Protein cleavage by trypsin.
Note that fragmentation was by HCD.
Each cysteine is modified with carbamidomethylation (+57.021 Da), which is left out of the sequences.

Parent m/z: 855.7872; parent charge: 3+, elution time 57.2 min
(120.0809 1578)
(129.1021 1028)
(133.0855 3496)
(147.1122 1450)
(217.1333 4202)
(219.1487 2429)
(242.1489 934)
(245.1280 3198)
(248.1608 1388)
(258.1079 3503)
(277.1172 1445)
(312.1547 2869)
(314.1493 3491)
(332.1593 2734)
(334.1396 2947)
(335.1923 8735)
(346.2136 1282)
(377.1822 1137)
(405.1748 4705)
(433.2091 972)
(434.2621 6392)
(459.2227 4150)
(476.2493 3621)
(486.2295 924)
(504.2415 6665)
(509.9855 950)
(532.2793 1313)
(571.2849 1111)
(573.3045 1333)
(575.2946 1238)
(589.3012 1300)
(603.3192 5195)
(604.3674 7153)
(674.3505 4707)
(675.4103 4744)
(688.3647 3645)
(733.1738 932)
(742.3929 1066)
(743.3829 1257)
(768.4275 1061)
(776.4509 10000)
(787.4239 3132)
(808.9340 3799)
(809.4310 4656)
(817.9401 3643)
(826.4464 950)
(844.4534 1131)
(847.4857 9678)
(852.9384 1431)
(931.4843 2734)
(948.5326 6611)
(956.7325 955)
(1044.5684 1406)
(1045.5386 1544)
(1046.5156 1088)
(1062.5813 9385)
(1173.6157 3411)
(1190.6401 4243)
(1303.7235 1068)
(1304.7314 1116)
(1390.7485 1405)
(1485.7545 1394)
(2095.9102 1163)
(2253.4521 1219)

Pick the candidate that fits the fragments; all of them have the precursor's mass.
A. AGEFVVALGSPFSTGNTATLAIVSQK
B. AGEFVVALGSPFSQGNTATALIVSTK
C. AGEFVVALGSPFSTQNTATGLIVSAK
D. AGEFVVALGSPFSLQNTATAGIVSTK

D, i.e. AGEFVVALGSPFSLQNTATAGIVSTK.

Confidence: secure
What each peak is: immonium F at 120.0809; y1-H2O at 129.1021; y1 at 147.1122; int PF-CO at 217.1333; int LQ at 242.1489; int PF at 245.1280; y2 at 248.1608; b3 at 258.1079; int EF at 277.1172; int SPF-H2O at 314.1493; int SPF at 332.1593; int GEF at 334.1396; y3 at 335.1923; int FVV at 346.2136; a4 at 377.1822; b4 at 405.1748; int GEFV at 433.2091; y4 at 434.2621; a5 at 476.2493; b5-H2O at 486.2295; b5 at 504.2415; int PFSLQ at 573.3045; b6 at 603.3192; y6 at 604.3674; b7 at 674.3505; y7 at 675.4103; y8 at 776.4509; b8 at 787.4239; y16-H2O(2+) at 808.9340; y16-NH3(2+) at 809.4310; y16(2+) at 817.9401; b9-H2O at 826.4464; b9 at 844.4534; y9 at 847.4857; y17-NH3(2+) at 852.9384; b10 at 931.4843; y10 at 948.5326; y11-H2O at 1044.5684; y11-NH3 at 1045.5386; y11 at 1062.5813; y12-NH3 at 1173.6157; y12 at 1190.6401; y13 at 1303.7235; y13 13C at 1304.7314; y14 at 1390.7485; b15-H2O at 1485.7545